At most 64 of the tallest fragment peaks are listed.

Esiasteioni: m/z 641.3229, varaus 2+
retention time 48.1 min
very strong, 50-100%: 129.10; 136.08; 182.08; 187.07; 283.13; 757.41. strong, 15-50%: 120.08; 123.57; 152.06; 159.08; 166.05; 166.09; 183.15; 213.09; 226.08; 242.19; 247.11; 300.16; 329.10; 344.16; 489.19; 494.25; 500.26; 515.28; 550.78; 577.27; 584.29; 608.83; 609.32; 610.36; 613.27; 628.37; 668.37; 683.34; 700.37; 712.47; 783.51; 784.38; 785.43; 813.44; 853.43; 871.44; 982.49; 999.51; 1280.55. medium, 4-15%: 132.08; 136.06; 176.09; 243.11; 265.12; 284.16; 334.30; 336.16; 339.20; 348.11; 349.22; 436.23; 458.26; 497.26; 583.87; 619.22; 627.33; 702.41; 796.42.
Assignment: DALKSLENQTY (confidence 0.99)
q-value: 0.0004
Protein's organism: Homo sapiens
Observed mass: 1280.631 Da
Ion assignments:
| m/z | ion |
|---|---|
| 136.08 | imm. Y |
| 159.08 | a2 |
| 182.08 | y1 |
| 187.07 | b2 |
| 242.19 | int. LK |
| 243.11 | int. NQ |
| 265.12 | y2-H2O |
| 283.13 | y2 |
| 300.16 | b3 |
| 436.23 | b8++ |
| 458.26 | int. KSLE |
| 500.26 | b9++ |
| 515.28 | b5 |
| 550.78 | b10++ |
| 610.36 | b6-H2O |
| 628.37 | b6 |
| 757.41 | b7 |
| 871.44 | b8 |
| 982.49 | y8 |
| 999.51 | b9 |

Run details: The sample was sourced from Homo sapiens. Sample details: strain: C1R.B*35:01; material: B-lymphoblastoid cells; genotype: transfected with HLA-B*35:01; treatment: uninfected; extract: HLA class I peptides immunopurified with W6/32 antibody; fraction: pool 6. No protease was added before measurement. Spectra were acquired on Q Exactive.